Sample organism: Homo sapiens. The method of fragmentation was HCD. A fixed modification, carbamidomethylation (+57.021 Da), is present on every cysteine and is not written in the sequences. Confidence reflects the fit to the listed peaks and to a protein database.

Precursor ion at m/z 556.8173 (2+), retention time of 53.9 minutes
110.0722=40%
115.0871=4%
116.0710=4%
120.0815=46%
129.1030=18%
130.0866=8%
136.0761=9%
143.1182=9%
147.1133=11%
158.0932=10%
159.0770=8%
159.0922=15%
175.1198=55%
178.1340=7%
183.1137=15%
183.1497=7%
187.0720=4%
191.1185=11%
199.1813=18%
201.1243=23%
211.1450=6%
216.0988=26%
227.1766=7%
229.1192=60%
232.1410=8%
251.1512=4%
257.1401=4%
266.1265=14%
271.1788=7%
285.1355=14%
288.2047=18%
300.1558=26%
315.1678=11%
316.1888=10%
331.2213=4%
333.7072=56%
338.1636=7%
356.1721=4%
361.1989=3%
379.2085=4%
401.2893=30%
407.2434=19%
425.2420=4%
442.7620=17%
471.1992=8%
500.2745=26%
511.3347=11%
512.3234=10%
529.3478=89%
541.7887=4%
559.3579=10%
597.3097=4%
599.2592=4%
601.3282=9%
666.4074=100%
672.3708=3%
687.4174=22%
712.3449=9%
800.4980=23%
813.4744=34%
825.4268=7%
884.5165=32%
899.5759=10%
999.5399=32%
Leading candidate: IDAFHQIIR
Assignment confidence: high
Close rivals: none
Modified residues: none | Share of listed intensity explained: 74% | Bond coverage: 8 of 8 | Protein match: Peroxisomal membrane protein PMP34 (SLC25A17, O43808) | Position in protein: 150-158 | Taxon: Homo sapiens | Precursor neutral mass: 1111.620 Da | Residues whose order the peaks leave open: none
Peak labels: 175.1198 y1 | 288.2047 y2 | 401.2893 y3 | 529.3478 y4 | 666.4074 y5 | 333.7072 y5^2+ | 813.4744 y6 | 407.2434 y6^2+ | 884.5165 y7 | 442.7620 y7^2+ | 999.5399 y8 | 500.2745 y8^2+ | 229.1192 b2 | 300.1558 b3 | 712.3449 b6 | 825.4268 b7 | 158.0932 y1-NH3 | 271.1788 y2-NH3 | 511.3347 y4-H2O | 512.3234 y4-NH3 | 201.1243 a2 | 159.0770 internal DA-CO | 187.0720 internal DA | 199.1813 internal II-CO | 227.1766 internal II | 257.1401 internal FH-CO | 266.1265 internal HQ | 285.1355 internal FH | 356.1721 internal AFH | 379.2085 internal HQI | 471.1992 internal DAFH | 110.0722 H immonium | 120.0815 F immonium